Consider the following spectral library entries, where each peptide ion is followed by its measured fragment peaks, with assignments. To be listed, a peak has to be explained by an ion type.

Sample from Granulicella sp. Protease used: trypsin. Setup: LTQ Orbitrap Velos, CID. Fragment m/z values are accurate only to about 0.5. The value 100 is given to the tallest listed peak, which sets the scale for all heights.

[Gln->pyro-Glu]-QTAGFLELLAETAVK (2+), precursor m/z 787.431
1) 317.24		24 <y3>
2) 418.36		30 <y4>
3) 487.54		25 <y9^2>
4) 488.35		35 <b5>
5) 547.43		77 <y5>
6) 618.46		56 <y6>
7) 637.12		21 <y12-18^2>
8) 645.85		38 <y12^2>
9) 731.56		100 <y7>
10) 778.28		76 <parent-18^2>
11) 843.49		94 <b8>
12) 844.64		68 <y8>
13) 973.60		89 <y9>
14) 1027.75		56 <b10>
15) 1086.79		90 <y10>
16) 1427.80		78 <b14>
Confidence: 99%

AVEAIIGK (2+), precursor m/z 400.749
1) 143.08		13 <a2>
2) 171.08		17 <b2>
3) 204.15		3 <y2>
4) 317.25		4 <y3>
5) 371.24		2 <b4>
6) 391.79		4 <parent-18^2>
7) 430.34		4 <y4>
8) 501.42		12 <y5>
9) 597.45		4 <b6>
10) 612.41		2 <y6-18>
11) 630.44		100 <y6>
12) 631.43		8 <y6 13C>
Confidence: 99%

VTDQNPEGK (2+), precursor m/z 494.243
1) 173.18		13 <a2>
2) 201.07		22 <b2>
3) 204.07		9 <y2>
4) 412.29		4 <y4-18>
5) 430.23		24 <y4>
6) 431.30		4 <y4 13C>
7) 444.62		20 <y8^2>
8) 485.36		74 <parent-18^2>
9) 541.22		4 <b5-17>
10) 544.31		13 <y5>
11) 558.27		10 <b5>
12) 559.30		3 <b5 13C>
13) 672.42		14 <y6>
14) 673.46		5 <y6 13C>
15) 767.43		4 <b7-17>
16) 784.38		12 <b7>
17) 785.47		6 <b7 13C>
18) 787.38		100 <y7>
19) 788.43		27 <y7 13C>
20) 888.37		16 <y8>
21) 889.44		7 <y8 13C>
Confidence: 99%

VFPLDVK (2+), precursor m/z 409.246
1) 120.12		3 <immonium F>
2) 219.14		23 <a2>
3) 246.21		6 <y2>
4) 247.15		28 <b2>
5) 286.18		11 <y5^2>
6) 326.17		2 <b3-18>
7) 361.26		2 <y3>
8) 571.41		100 <y5>
9) 572.35		8 <b5>
Confidence: 99%